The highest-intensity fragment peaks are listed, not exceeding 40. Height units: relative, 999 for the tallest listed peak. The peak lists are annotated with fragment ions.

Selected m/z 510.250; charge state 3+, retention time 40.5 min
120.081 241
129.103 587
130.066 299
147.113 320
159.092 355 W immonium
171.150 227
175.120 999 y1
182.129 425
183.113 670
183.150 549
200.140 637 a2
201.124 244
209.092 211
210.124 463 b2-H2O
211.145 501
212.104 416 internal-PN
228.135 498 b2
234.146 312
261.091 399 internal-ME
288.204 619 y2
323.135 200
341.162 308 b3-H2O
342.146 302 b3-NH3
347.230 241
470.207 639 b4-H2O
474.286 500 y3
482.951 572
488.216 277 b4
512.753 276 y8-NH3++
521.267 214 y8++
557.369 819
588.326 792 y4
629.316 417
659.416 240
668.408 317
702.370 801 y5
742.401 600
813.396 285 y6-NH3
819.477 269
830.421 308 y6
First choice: QVMEPNQNNWLR
ID confidence: 99%
Mods: none | Molecular formula: C65H101N21O20S | Calculated mass: 1527.7252 Da | Order taken from the database: Q1-V2, M3-E4, P5-N6

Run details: The sample originates from Homo sapiens. Fragmented by HCD.